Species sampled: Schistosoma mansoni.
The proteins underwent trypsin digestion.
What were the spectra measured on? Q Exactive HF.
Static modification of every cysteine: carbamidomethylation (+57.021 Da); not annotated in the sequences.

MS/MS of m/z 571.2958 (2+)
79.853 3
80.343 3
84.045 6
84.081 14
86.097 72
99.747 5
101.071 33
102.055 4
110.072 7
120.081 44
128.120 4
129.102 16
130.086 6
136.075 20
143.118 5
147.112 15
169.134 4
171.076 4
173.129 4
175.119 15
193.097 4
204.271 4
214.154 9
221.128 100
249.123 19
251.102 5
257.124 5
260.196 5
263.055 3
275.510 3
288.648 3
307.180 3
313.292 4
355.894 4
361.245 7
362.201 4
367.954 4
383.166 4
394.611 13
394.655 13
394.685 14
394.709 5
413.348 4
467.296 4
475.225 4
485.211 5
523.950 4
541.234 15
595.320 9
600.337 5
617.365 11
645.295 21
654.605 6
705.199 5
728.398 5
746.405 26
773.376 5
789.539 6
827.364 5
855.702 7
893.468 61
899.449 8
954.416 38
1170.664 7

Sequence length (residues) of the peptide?
It contains 9 residues.

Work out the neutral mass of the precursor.
The m/z less the proton mass (1.00728), all multiplied by 2, is 1140.577 Da.

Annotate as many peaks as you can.
84.045 -> immonium E-H2O, 84.081 -> immonium K-NH3, 86.097 -> immonium L/I, 101.071 -> immonium Q, 102.055 -> immonium E, 120.081 -> immonium F, 129.102 -> y1-H2O, 130.086 -> y1-NH3, 147.112 -> y1, 221.128 -> a2, 249.123 -> b2, 257.124 -> int(QQ), 260.196 -> y2, 361.245 -> y3, 600.337 -> y5-NH3, 617.365 -> y5, 728.398 -> y6-H2O, 746.405 -> y6, 893.468 -> y7

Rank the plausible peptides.
TFFEQQTIK 99%

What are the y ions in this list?
y1, y2, y3, y5, y6 and y7.